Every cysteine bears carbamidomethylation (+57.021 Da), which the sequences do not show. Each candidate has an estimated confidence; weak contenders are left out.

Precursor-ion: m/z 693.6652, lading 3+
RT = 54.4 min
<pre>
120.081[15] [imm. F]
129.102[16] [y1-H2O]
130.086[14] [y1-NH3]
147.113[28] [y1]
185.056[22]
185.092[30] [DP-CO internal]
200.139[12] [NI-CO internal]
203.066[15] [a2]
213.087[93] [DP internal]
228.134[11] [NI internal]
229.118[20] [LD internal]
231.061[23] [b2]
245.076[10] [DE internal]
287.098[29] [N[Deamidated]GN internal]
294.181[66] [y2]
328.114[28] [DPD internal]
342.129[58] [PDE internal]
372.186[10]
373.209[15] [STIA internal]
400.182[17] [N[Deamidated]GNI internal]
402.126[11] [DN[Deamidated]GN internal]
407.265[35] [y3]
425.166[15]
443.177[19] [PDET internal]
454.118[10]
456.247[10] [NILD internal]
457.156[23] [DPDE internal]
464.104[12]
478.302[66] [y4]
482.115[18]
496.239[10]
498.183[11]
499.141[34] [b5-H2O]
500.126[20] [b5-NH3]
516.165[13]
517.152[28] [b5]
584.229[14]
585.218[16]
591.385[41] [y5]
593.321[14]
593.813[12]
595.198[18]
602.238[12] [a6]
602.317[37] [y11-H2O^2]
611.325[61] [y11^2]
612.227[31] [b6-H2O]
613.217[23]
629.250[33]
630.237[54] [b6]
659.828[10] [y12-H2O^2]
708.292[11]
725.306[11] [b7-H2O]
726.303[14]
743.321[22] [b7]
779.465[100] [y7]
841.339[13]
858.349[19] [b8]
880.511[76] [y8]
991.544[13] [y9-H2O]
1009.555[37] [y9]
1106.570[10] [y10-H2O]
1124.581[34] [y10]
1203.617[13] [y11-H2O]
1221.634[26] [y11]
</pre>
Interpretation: DDN[Deamidated]GNILDPDETSTIALFK [55%] or DDNGN[Deamidated]ILDPDETSTIALFK [45%]
Source protein: Dedicator of cytokinesis protein 5 (DOCK5, Q9H7D0) | Protein positions: 167-185 | Protein's organism: Homo sapiens | Measured neutral mass: 2077.974 Da

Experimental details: The biological material was derived from Homo sapiens. The digesting enzyme was trypsin. The method of fragmentation was HCD.